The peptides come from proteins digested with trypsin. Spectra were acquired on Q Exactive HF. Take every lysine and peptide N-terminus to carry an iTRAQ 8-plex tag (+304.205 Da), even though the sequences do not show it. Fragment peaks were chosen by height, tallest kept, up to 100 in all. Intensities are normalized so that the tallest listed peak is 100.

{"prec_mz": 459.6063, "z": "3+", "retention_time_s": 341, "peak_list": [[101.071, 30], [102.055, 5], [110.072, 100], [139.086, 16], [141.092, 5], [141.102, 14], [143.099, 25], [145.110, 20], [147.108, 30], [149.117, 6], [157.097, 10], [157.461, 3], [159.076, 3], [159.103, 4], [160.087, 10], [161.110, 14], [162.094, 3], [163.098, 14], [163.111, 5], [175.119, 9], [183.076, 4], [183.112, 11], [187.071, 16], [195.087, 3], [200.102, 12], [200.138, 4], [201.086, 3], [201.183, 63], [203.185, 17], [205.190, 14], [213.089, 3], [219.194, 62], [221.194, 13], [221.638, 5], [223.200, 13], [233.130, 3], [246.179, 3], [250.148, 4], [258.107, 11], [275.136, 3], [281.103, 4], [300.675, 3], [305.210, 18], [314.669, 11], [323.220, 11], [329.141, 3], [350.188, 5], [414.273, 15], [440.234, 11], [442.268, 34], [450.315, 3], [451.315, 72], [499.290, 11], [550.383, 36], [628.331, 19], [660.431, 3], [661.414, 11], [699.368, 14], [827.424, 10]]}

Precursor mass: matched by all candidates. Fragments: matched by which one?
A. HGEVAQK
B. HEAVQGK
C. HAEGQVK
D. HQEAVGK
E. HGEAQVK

Final answer: E, HGEAQVK.

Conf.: 99%
Matched peaks: Imm-Q = 101.071, Imm-E = 102.055, Imm-H = 110.072, b1++ = 221.638, b2++ = 250.148, internal-GEA = 258.107, tag ion = 305.210, b3++ = 314.669, internal-EAQ = 329.141, b4++ = 350.188, a1 = 414.273, b1 = 442.268, y1 = 451.315, b2 = 499.290, y2 = 550.383, b3 = 628.331, y3-H2O = 660.431, y3-NH3 = 661.414, b4 = 699.368, b5 = 827.424